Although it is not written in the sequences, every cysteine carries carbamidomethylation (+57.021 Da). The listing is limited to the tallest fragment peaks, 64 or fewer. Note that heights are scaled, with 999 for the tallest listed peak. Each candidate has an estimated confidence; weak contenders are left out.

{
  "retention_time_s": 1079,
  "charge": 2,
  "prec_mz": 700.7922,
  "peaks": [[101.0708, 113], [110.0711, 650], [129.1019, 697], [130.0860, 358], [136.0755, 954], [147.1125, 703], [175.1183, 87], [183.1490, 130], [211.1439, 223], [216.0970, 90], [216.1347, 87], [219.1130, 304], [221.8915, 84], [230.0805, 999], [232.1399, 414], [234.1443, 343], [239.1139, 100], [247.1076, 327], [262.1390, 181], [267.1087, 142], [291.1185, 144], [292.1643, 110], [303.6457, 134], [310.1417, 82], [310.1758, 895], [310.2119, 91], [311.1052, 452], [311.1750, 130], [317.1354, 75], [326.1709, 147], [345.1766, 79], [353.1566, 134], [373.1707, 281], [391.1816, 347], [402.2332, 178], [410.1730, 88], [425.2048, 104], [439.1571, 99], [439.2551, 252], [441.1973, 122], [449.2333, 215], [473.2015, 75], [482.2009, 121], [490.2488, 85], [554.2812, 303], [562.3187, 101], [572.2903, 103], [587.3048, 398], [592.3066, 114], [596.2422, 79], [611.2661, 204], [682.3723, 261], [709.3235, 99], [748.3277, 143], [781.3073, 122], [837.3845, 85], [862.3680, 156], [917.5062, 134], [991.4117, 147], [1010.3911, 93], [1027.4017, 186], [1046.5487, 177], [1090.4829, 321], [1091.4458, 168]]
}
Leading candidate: YM(+15.99)VENHGEDYK, 99%
Formula: C60H85N15O22S
Monoisotopic mass: 1399.5714 Da
Mass error: -1.1 ppm
Intensity explained: 43%
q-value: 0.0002
Protein: Nucleolar protein 16 (NOP16, Q9Y3C1)
Position in protein: 121-131
Species: Homo sapiens
Precursor neutral mass: 1399.570 Da
Order not fixed by the main ion series: Y1-M2, G7-E8
Matched peaks: 110.0711 [immonium H]; 129.1019 [y1-H2O]; 130.0860 [y1-NH3]; 136.0755 [immonium Y]; 147.1125 [y1]; 247.1076 [b2-CH4SO]; 292.1643 [y2-H2O]; 310.1758 [y2]; 311.1052 [b2]; 410.1730 [b3]; 425.2048 [y3]; 439.1571 [int. HGED]; 611.2661 [y5]; 748.3277 [y6]; 862.3680 [y7]; 991.4117 [y8]; 1090.4829 [y9]
Likely interfering peptide: NTHENIQLSQSK [z=2] - 216.0970 [b2]; 234.1443 [y2]; 353.1566 [b3]; 449.2333 [y4]; 482.2009 [b4]; 562.3187 [y5]; 596.2422 [b5]; 709.3235 [b6]; 837.3845 [b7]; 917.5062 [y8]; 1046.5487 [y9]

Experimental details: The study's record names Caenorhabditis elegans and Homo sapiens. Enzyme used for proteolysis: trypsin. How were the spectra acquired? On Q Exactive HF, using HCD.